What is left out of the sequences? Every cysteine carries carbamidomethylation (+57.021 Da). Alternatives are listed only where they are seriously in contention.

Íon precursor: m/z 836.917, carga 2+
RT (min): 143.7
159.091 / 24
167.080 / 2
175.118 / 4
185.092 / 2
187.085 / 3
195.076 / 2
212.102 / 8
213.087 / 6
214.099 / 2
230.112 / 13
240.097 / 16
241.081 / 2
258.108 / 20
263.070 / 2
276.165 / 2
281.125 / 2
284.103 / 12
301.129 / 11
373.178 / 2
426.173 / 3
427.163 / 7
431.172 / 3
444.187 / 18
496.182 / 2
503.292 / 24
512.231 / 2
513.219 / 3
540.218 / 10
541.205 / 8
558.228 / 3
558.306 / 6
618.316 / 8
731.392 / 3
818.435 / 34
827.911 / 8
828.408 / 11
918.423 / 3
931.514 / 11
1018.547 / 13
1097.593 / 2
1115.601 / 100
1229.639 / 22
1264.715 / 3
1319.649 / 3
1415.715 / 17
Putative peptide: QEWNPSISLDLNTR
ID confidence: 99%
Modifications: none
Theoretical neutral mass: 1671.8216 Da
Explained intensity: 90%
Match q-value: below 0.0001
Organism: Pseudomonas aeruginosa
Precursor neutral mass: 1671.819 Da
Order taken from the database: Q1-E2, L11-N12
Interpreted peaks: 159.091 [Imm-W], 167.080 [int(PS-H2O)], 175.118 [y1], 185.092 [int(PS)], 212.102 [int(NP)], 230.112 [a2], 240.097 [b2-H2O], 241.081 [b2-NH3], 258.108 [b2], 276.165 [y2], 301.129 [int(WN)], 373.178 [y3-NH3], 426.173 [b3-H2O], 427.163 [b3-NH3], 444.187 [b3], 503.292 [y4], 540.218 [b4-H2O], 541.205 [b4-NH3], 558.228 [b4], 558.306 [y10^2+], 618.316 [y5], 731.392 [y6], 818.435 [y7], 827.911 [p-H2O^2+], 828.408 [p-NH3^2+], 931.514 [y8], 1018.547 [y9], 1097.593 [y10-H2O], 1115.601 [y10], 1229.639 [y11], 1415.715 [y12]

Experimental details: Sample origin: Pseudomonas aeruginosa PAO1. The proteins underwent trypsin digestion. Acquisition was done on Q Exactive.